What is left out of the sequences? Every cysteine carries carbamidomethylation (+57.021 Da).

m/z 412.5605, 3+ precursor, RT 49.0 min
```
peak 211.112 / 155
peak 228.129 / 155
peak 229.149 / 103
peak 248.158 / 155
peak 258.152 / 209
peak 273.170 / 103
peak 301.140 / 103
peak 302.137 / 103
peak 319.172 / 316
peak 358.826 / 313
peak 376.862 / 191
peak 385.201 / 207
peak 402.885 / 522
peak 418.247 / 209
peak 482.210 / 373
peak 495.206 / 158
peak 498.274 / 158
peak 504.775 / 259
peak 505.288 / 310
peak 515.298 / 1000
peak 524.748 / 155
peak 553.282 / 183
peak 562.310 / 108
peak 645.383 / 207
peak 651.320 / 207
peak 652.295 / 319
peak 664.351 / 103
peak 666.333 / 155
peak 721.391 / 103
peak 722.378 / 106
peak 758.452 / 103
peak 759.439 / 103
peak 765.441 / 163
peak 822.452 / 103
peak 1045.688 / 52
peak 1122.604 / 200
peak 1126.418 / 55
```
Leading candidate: LNWGHIPVSGR [99%]
Chemical formula: C56H86N18O14; Calculated monoisotopic mass: 1234.6571 Da; Precursor error: +2.1 ppm; Share of listed intensity explained: 41%; Neutral mass: 1234.660 Da; Residues the ladder does not order: H5-I6, S9-R11
Annotated peaks: 515.30 is y5 | 319.17 is y3 | 504.78 is y9^2 | 258.15 is y5^2 | 418.25 is y4 | 1122.60 is y10 | 553.28 is y10-NH3^2 | 765.44 is y7 | 498.27 is y5-NH3 | 211.11 is b2-NH3 | 721.39 is b6 | 822.45 is y8

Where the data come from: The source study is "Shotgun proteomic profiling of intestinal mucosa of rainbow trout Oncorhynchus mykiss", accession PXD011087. Derived from Oncorhynchus mykiss. Protein cleavage by trypsin. The mass spectrometer was TripleTOF 5600.